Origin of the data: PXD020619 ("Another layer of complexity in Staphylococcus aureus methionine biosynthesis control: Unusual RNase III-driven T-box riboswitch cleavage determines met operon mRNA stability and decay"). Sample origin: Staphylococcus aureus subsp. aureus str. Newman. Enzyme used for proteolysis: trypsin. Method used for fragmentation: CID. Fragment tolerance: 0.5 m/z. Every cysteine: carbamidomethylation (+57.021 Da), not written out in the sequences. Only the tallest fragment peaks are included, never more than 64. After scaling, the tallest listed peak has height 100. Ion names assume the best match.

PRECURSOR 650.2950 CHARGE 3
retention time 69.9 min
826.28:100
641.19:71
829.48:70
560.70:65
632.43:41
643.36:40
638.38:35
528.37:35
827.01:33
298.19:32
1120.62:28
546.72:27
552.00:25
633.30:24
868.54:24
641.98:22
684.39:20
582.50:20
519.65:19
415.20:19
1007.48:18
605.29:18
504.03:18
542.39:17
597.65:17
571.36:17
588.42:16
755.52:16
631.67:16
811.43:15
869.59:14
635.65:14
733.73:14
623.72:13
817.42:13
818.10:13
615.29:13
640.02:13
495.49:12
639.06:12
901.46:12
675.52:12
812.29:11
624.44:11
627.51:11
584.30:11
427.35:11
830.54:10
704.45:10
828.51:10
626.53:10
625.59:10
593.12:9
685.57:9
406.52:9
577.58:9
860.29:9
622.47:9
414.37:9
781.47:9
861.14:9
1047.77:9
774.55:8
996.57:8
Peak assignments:
427.35 y3
542.39 y4
643.36 y5
829.48 y6
1007.48 b8
1120.62 b9
560.70 b9^2
704.45 b11^2
826.28 b13^2
811.43 y6-H2O
528.37 b4-H2O
495.49 b8-H2O^2
552.00 b9-H2O^2
830.54 y6 13C
Peptide matches: {"YSR[+10.0083]EEMSNIWTDQNR[+10.0083]": "secure, 99%"}
PTMs: a heavy SILAC label on R3 and a heavy SILAC label on R15
Molecular formula: C68[13C]12H121N17[15N]8O29S
Calculated mass: 1947.8648 Da
Matched intensity: 36%
Cleavages seen: 6 of 14
Organism: Staphylococcus aureus
Measured neutral mass: 1947.863 Da